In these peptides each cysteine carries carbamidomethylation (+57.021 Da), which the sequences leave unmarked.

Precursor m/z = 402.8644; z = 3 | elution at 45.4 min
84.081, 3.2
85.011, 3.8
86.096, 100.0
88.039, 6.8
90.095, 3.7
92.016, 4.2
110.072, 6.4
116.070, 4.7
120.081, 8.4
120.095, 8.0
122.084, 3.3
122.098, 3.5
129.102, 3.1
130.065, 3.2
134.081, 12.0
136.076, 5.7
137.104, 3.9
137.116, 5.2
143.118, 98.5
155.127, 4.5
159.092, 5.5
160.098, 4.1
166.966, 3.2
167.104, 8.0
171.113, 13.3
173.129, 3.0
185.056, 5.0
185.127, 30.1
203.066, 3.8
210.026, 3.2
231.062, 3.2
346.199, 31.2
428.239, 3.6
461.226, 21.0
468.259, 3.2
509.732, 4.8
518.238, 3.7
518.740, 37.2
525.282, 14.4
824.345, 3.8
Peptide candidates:
1. GLDDDR[Label:13C(6)15N(4)]GPWR[Label:13C(6)15N(4)] (confident)
Formula: C38[13C]12H75N9[15N]8O17 | Mass error: +1.8 ppm | Matched intensity: 75% | Backbone bonds with an ion: 6 of 9 | From protein: Eukaryotic translation initiation factor 3 subunit A (EIF3A, Q14152) | Location: 1112-1121 | Species: Homo sapiens | Observed mass: 1205.571 Da | Residues the ladder does not order: G1-L2, P8-W9
Fragment assignments:
185.127 y1+ +R[Label:13C(6)15N(4)]
468.259 y3+ +PW
525.282 y4+ +G
346.199 y5++ +R[Label:13C(6)15N(4)]
461.226 y7++ +DD
518.740 y8++ +D
171.113 b2+ +GL
509.732 y8-H2O++
143.118 a2+
203.066 int(DD-CO)
231.062 int(DD)
86.096 imm(L/I)
88.039 imm(D)
159.092 imm(W)

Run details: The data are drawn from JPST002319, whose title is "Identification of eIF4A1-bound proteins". Sample source (organism): Homo sapiens. Conditions of this sample: strain: HEK293; material: cells; extract: streptavidin pulldown; silac mix: light naive cells vs heavy SBP-tagged eIF4A1-expressing cells. The proteins were cleaved with trypsin. These spectra were measured on Q Exactive.